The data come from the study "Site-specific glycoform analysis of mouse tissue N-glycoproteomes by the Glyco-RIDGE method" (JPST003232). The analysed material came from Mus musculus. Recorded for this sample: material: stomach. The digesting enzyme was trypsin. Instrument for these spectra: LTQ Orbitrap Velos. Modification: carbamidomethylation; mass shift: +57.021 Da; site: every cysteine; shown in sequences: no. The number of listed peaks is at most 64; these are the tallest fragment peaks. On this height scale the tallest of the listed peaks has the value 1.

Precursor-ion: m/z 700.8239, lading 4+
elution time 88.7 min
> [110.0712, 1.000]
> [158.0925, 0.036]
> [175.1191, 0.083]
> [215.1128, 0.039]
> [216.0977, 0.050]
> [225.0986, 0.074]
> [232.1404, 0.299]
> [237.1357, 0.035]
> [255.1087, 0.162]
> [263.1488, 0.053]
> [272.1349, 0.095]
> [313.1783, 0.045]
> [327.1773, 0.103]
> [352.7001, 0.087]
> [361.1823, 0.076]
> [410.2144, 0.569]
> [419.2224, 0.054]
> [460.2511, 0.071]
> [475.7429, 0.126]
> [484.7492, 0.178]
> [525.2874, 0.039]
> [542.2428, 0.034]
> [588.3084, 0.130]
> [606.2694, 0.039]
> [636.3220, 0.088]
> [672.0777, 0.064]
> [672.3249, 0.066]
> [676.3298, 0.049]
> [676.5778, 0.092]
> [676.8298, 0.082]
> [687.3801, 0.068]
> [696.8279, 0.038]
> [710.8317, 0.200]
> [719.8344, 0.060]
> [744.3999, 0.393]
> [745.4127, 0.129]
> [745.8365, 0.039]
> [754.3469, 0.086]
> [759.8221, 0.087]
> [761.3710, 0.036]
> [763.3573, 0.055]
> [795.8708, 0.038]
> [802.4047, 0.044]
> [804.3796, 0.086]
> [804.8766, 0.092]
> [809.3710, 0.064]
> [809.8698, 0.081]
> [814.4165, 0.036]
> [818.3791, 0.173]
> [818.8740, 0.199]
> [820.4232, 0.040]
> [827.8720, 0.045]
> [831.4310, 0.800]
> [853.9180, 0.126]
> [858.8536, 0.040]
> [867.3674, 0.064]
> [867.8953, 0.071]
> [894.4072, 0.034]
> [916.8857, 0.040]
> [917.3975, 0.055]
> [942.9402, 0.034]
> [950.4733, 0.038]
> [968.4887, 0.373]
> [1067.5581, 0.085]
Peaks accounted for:
mz,ion
175.1191,y1 +R
232.1404,y2 +G
361.1823,y3 +E
460.2511,y4 +V
588.3084,y5 +Q
687.3801,y6 +V
744.3999,y7 +G
831.4310,y8 +S
968.4887,y9 +H
484.7492,y9 2+
1067.5581,y10 +V
272.1349,b2 +DR
525.2874,b4 +PR
263.1488,b4 2+
327.1773,b5 2+ +Q
917.3975,b7 +PS(+79.97)
759.8221,b13 2+
867.3674,b15 2+ +SQ
158.0925,y1-NH3
215.1128,y2-NH3
950.4733,y9-H2O
475.7429,y9-H2O 2+
255.1087,b2-NH3
636.3220,b5-NH3
410.2144,b7-H3PO4 2+
542.2428,b9-H2O 2+
606.2694,b10-H2O 2+
710.8317,b13-H3PO4 2+
754.3469,b14-H3PO4 2+
818.3791,b15-H3PO4 2+
858.8536,b15-NH3 2+
676.3298,precursor-H3PO4 4+
216.0977,int SQ
225.0986,int HS
237.1357,int VH
110.0712,immonium H
676.5778,precursor-H3PO4 4+ isotope
676.8298,precursor-H3PO4 4+ 2nd isotope
818.8740,b15-H3PO4 2+ isotope
Putative IDs:
1. DRPRQPS(+79.97)PSQSSDSQVHSGVQVEGR, 85%
2. another sequence or form, 15%
PTMs: phosphorylation on S7
Intensity explained: 81%